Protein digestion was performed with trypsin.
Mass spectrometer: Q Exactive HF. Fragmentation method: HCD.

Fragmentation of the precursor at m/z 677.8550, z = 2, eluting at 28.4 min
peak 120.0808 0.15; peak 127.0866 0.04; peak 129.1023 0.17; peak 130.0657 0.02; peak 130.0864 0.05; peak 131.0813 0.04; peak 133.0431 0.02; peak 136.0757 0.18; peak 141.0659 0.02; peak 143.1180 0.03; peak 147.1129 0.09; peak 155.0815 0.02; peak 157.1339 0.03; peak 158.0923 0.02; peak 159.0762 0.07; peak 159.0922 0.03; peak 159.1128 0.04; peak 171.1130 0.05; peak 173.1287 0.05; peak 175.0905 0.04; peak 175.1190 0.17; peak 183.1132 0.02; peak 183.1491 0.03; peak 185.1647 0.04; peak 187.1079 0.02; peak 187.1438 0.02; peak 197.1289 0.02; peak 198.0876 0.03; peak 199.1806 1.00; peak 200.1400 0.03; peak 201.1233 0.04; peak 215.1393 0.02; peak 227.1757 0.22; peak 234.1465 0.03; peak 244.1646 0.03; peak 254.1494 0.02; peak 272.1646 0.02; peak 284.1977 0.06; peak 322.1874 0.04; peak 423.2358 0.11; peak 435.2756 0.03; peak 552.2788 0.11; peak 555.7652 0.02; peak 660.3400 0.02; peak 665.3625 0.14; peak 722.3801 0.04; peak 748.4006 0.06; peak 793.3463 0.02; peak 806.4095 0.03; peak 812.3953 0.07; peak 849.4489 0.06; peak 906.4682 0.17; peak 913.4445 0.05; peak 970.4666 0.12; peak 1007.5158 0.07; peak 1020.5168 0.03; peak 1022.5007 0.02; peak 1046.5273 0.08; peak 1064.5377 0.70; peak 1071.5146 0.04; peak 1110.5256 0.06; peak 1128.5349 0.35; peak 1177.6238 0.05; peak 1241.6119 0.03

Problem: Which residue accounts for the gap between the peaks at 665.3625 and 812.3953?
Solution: The spacing of 147.0328 matches methionine (M) with oxidation, whose residue mass is 147.0354.

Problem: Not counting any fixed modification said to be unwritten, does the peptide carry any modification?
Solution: Yes, record oxidation on M7.

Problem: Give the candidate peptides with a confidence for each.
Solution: IIGTGTM(+15.99)LETFR [0.99]

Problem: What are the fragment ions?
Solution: [(175.12, "y1"), (322.19, "y2"), (423.24, "y3"), (552.28, "y4"), (665.36, "y5"), (812.40, "y6"), (913.44, "y7"), (970.47, "y8"), (1071.51, "y9"), (1128.53, "y10"), (1241.61, "y11"), (227.18, "b2"), (284.20, "b3"), (158.09, "y1-NH3"), (748.40, "y6-CH4SO"), (849.45, "y7-CH4SO"), (906.47, "y8-CH4SO"), (1007.52, "y9-CH4SO"), (1064.54, "y10-CH4SO"), (1110.53, "y10-H2O"), (555.77, "y10-H2O^2"), (1177.62, "y11-CH4SO"), (199.18, "a2"), (131.08, "internal GT-CO"), (141.07, "internal GT-H2O"), (143.12, "internal IG-CO"), (159.08, "internal GT"), (171.11, "internal IG"), (120.08, "immonium F")]